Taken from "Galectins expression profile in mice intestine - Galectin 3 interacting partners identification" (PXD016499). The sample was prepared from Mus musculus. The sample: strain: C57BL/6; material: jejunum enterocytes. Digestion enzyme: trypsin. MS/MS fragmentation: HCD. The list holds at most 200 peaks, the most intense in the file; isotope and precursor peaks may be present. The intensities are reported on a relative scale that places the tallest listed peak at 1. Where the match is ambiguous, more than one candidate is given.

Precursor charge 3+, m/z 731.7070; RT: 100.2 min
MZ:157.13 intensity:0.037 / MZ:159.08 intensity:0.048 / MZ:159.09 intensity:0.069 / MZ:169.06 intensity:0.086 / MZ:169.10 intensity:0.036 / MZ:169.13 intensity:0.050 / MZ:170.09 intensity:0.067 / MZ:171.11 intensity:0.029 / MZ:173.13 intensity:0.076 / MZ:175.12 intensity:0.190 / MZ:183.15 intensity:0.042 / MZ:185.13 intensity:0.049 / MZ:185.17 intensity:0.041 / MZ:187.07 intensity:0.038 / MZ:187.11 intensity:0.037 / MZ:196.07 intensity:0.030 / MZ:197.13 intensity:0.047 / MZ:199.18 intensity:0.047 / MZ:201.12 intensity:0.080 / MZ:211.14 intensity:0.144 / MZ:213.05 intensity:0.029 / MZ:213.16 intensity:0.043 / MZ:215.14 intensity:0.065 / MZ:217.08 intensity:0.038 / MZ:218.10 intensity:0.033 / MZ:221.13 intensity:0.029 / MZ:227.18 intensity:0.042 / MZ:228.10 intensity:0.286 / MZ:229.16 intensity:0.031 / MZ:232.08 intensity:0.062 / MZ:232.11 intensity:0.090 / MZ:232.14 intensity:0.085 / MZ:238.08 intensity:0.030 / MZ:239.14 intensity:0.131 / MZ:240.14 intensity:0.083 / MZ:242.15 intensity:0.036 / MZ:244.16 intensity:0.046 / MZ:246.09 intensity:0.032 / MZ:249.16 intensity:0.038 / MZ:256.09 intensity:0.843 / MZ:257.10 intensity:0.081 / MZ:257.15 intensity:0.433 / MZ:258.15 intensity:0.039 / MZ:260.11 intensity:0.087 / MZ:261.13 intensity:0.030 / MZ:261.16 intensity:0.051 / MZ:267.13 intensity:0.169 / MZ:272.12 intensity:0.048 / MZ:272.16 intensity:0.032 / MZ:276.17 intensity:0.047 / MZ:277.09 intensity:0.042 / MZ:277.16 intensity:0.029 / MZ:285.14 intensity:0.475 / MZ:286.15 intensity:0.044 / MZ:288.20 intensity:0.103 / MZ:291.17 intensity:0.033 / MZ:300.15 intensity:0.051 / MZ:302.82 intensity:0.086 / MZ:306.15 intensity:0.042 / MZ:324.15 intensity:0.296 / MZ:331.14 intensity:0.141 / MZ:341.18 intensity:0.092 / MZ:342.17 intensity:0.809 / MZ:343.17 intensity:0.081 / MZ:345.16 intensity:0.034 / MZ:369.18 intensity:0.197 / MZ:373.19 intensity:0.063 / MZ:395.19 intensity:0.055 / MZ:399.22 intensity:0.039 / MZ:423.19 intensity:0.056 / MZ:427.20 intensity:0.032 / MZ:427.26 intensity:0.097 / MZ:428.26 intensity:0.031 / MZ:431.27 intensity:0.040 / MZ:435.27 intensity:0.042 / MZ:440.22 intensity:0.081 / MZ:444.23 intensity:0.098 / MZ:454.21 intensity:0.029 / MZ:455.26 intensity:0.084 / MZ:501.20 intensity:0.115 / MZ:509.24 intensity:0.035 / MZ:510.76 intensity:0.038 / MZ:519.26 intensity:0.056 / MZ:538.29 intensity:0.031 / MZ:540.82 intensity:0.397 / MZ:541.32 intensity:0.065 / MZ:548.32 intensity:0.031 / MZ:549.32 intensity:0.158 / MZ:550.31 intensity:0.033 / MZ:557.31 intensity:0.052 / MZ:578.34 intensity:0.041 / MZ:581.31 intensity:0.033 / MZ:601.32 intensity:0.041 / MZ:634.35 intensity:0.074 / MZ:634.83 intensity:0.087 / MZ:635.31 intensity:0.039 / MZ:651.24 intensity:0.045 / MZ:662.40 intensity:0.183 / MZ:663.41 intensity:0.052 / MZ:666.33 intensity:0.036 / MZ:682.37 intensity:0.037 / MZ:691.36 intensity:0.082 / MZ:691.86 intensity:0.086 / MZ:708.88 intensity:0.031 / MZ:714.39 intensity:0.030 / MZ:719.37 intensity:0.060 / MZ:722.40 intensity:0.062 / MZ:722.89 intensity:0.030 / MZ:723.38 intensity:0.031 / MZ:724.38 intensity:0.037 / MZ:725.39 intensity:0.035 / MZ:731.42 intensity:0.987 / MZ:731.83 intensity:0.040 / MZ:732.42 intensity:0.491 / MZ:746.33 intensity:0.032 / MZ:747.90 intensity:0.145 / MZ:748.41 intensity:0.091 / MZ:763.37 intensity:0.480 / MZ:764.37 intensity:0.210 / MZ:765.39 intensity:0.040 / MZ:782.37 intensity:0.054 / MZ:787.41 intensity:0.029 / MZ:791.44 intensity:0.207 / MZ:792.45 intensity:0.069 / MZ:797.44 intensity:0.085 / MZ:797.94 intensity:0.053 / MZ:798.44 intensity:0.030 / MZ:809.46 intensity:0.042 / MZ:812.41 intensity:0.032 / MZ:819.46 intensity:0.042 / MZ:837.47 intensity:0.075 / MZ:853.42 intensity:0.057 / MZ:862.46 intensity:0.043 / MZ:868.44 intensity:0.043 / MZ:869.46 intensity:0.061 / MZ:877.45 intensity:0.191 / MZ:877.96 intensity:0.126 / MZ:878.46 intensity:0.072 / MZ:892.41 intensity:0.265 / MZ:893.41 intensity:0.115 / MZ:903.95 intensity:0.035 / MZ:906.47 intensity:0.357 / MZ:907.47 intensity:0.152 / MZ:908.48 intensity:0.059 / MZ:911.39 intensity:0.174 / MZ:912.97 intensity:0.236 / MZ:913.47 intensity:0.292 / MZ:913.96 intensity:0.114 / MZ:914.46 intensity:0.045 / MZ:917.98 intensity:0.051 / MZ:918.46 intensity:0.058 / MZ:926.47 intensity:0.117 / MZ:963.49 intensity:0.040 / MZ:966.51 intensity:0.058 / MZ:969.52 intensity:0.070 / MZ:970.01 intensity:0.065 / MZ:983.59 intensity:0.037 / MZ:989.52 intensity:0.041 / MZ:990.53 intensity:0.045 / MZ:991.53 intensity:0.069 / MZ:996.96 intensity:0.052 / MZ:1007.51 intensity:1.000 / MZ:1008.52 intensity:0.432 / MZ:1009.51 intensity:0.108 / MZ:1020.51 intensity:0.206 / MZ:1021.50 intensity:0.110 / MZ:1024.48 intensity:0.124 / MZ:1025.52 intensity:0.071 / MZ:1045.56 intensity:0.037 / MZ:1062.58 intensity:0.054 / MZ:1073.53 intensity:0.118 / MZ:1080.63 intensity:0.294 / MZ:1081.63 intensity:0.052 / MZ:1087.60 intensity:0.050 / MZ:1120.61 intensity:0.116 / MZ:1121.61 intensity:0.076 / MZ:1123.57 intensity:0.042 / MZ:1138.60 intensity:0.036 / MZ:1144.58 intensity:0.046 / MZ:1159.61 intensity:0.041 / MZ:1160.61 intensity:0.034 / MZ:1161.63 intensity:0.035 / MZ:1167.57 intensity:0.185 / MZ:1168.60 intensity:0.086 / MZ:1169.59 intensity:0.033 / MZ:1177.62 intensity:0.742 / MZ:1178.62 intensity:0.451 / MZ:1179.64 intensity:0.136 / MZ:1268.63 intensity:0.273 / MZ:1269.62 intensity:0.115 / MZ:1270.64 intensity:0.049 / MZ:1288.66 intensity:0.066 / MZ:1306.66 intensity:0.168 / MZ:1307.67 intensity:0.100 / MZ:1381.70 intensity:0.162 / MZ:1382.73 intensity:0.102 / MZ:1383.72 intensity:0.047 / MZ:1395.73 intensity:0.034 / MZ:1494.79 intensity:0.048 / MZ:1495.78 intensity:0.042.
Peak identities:
256.09 b2
763.37 y7
913.47 y16^2+ iso1
228.10 a2
1268.63 y11
892.41 y8
912.97 y16^2+
764.37 y7 iso1
1020.51 y9
369.18 b3
877.45 y15^2+
175.12 y1
1167.57 y10
1381.70 y12
747.90 y13^2+
331.14 internal AC[Carbamidomethyl]V
877.96 y15^2+ iso1
1269.62 y11 iso1
893.41 y8 iso1
1021.50 y9 iso1
341.18 a3
634.83 y11^2+
691.86 y12^2+ iso1
232.14 y2
797.44 y14^2+
691.36 y12^2+
257.10 b2 iso1
343.17 y3-H2O
440.22 b4
878.46 y15^2+ iso2
969.52 y17^2+
970.01 y17^2+ iso1
423.19 b4-NH3
519.26 y5
797.94 y14^2+ iso1
1270.64 y11 iso2
1494.79 y13
868.44 y15-H2O^2+
306.15 internal FGT
1495.78 y13 iso1
510.76 y9^2+
666.33 y6
903.95 y16-H2O^2+
345.16 internal IAC[Carbamidomethyl]
812.41 b7
798.44 y14^2+ iso2
238.08 b2-H2O
Peptide: [Delta:H(2)C(2)]-DNIAC[Carbamidomethyl]VILTFKEPFGTEGR
Assignment confidence: 80%
Observed mass: 2192.099 Da